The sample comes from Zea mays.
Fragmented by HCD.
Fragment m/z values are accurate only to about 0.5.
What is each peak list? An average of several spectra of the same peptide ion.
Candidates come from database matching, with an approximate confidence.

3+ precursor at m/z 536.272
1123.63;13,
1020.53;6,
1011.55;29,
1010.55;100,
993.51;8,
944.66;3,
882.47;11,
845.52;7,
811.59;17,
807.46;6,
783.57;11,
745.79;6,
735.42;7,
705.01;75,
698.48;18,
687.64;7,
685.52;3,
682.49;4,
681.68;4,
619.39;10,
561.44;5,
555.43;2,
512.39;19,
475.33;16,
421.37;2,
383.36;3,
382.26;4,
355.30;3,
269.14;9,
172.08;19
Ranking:
#1 VVGNNIFC(cam)LDRDGK | highly likely, 90%
Mods: carbamidomethylation on C8
Elemental formula: C68H111N21O22S
Theoretical neutral mass: 1605.7933 Da
Share of listed intensity explained: 61%
Labelled peaks:
y_4 475.33
y_8 1010.55
y_9 +I 1123.63
y_10++ +N 619.39
y_12++ +GN 705.01
y_6-H2O 685.52
y_7-H2O 845.52
y_8-NH3 993.51
y_8 M+1 1011.55